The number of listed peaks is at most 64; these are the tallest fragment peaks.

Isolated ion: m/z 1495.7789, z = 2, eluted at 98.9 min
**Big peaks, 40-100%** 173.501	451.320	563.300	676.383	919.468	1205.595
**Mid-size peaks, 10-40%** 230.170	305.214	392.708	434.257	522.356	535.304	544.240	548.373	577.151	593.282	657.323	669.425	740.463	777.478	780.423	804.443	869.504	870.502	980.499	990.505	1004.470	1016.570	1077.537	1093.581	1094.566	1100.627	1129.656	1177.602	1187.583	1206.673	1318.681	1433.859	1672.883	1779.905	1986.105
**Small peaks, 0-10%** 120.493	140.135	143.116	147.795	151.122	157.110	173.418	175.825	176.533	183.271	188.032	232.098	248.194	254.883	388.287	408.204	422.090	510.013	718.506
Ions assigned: 451.320: y1 +K(+304.21) | 522.356: y2 +A | 669.425: y3 +F | 740.463: y4 +A | 869.504: y5 +E | 1016.570: y6 +F | 1129.656: y7 +L | 1672.883: y12 | 434.257: b1 +(+304.21)-E | 563.300: b2 +E | 676.383: b3 +I | 804.443: b4 +Q | 919.468: b5 +D | 990.505: b6 +A | 1077.537: b7 +S | 1205.595: b8 +Q | 1318.681: b9 +L | 1187.583: b8-H2O | 535.304: a2 | 1177.602: a8 | 544.240: internal PPSFD | 657.323: internal PPSFDL | 305.214: whole tag | 870.502: y5 13C
Leading candidate: (+304.21)-EEIQDASQLPPSFDLFEAFAK(+304.21), high
Modifications: a TMTpro tag on the N-terminus and a TMTpro tag on K21; Molecular formula: C125[13C]14H210N26[15N]4O42; Theoretical neutral mass: 2989.5570 Da; Precursor error: -4.6 ppm; Explained intensity: 57%; Backbone bonds with an ion: 16 of 20; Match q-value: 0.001; Protein's organism: Rattus norvegicus; Precursor neutral mass: 2989.543 Da; Order not fixed by the main ion series: P10-D14

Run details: The sample is from Rattus norvegicus. Recorded for this sample: material: whole brain. Protein digestion was performed with trypsin. Mass spectrometer: Orbitrap Fusion. Fragmentation method: HCD.